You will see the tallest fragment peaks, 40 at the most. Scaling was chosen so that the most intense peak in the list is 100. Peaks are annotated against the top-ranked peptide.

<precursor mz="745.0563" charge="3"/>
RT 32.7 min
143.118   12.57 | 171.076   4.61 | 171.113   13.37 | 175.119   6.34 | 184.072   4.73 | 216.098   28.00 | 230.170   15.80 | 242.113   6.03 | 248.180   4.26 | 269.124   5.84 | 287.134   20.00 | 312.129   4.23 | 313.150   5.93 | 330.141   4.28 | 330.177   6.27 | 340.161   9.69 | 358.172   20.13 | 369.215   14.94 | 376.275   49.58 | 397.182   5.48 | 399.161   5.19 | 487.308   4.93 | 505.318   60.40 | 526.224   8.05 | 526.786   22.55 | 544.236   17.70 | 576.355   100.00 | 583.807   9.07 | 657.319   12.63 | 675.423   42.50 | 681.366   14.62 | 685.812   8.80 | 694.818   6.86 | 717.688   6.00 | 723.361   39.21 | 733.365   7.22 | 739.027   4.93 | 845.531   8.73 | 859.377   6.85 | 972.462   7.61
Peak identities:
376.275 → y1 +K[+229.1629]
505.318 → y2 +E
576.355 → y3 +A
675.423 → y4 +V
845.531 → y6 +VA
216.098 → b3 +SGA
287.134 → b4 +A
358.172 → b5 +A
544.236 → b7 +GE
657.319 → b8 +I
859.377 → b10 +SD
972.462 → b11 +L
487.308 → y2-H2O
269.124 → b4-H2O
340.161 → b5-H2O
397.182 → b6-H2O
526.224 → b7-H2O
330.177 → a5
143.118 → internal-VA-CO
171.113 → internal-VA
312.129 → internal-SQN-H2O
330.141 → internal-SQN
230.170 → tag ion
ID: SGAAAGEISDLSQNSVAVAEK[+229.1629]
ID confidence: 99%
Calculated monoisotopic mass: 2232.1437 Da; Precursor mass error: +1.5 ppm; Intensity explained: 73%; Precursor neutral mass: 2232.147 Da; Residues the ladder does not order: S1-A3, G6-E7, S9-D10, S12-S15, V16-A17

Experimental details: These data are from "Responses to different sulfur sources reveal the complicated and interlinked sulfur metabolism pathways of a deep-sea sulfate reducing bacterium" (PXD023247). This sample is of Oceanidesulfovibrio marinus origin. Experimental condition: run type: fraction series; strain: CS1; material: cells. Proteins were cut into peptides with trypsin. The peptide ions were fragmented by HCD; the mass spectrometer was Q Exactive Plus.